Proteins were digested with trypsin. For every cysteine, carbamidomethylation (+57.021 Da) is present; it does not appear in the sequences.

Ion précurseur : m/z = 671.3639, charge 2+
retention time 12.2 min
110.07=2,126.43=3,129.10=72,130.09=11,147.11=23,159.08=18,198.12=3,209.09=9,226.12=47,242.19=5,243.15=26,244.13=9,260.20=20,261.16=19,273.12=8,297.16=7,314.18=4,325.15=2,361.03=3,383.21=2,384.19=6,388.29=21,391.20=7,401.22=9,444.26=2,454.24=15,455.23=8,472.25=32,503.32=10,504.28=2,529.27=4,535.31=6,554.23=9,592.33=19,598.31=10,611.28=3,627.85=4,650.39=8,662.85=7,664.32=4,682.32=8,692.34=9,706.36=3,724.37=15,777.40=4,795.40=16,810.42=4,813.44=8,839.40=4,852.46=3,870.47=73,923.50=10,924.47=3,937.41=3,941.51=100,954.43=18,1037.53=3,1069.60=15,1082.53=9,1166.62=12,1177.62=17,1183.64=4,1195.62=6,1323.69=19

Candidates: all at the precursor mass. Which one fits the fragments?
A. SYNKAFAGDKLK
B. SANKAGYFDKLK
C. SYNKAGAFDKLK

SANKAGYFDKLK, choice B. Number of matched b and y ions: 10 for A, 24 for B and 12 for C.

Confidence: secure, 99%
Peaks accounted for:
m/z 129.10: y1-H2O
m/z 130.09: y1-NH3
m/z 147.11: y1
m/z 159.08: b2
m/z 242.19: y2-H2O
m/z 243.15: internal NK
m/z 244.13: internal DK
m/z 260.20: y2
m/z 273.12: b3
m/z 314.18: internal ANK
m/z 383.21: b4-H2O
m/z 384.19: b4-NH3
m/z 388.29: y3
m/z 391.20: internal FDK
m/z 401.22: b4
m/z 444.26: a5
m/z 454.24: b5-H2O
m/z 455.23: b5-NH3
m/z 472.25: b5
m/z 503.32: y4
m/z 529.27: b6
m/z 535.31: y9++
m/z 592.33: y10++
m/z 598.31: b11++
m/z 627.85: y11++
m/z 650.39: y5
m/z 662.85: p-NH3++
m/z 692.34: b7
m/z 813.44: y6
m/z 839.40: b8
m/z 852.46: y7-H2O
m/z 870.47: y7
m/z 923.50: y8-H2O
m/z 937.41: b9-NH3
m/z 941.51: y8
m/z 954.43: b9
m/z 1069.60: y9
m/z 1082.53: b10
m/z 1166.62: y10-NH3
m/z 1183.64: y10
m/z 1195.62: b11